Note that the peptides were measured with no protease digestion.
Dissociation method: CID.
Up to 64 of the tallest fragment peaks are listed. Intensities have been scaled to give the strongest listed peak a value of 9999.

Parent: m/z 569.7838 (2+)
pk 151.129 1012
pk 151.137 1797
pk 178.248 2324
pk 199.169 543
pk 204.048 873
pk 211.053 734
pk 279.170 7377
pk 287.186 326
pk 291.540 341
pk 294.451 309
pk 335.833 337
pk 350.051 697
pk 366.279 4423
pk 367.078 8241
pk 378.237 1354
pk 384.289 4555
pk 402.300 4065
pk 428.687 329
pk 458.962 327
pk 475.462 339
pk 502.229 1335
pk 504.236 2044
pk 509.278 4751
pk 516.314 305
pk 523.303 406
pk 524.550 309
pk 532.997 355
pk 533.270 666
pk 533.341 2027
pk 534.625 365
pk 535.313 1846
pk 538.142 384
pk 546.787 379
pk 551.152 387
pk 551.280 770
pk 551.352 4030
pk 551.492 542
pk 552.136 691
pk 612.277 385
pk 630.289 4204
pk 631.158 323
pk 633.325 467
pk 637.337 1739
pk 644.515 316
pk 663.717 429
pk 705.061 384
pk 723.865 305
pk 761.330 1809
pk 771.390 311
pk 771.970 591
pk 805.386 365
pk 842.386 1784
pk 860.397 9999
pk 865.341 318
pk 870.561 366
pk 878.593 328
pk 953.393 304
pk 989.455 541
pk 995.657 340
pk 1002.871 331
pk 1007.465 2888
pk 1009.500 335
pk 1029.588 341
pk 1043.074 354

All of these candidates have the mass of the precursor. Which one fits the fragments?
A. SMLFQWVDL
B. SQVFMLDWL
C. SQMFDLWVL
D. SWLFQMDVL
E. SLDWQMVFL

E fits best. b and y ions with a match: 1 for A, 1 for B, 1 for C, 1 for D and 9 for E.

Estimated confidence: 99%
Marked peaks: 860.397 b7 | 279.170 y2 | 509.278 y4 | 630.289 b5 | 1007.465 b8 | 761.330 b6 | 842.386 b7-H2O | 637.337 y5 | 378.237 y3 | 502.229 b4 | 989.455 b8-H2O | 612.277 b5-H2O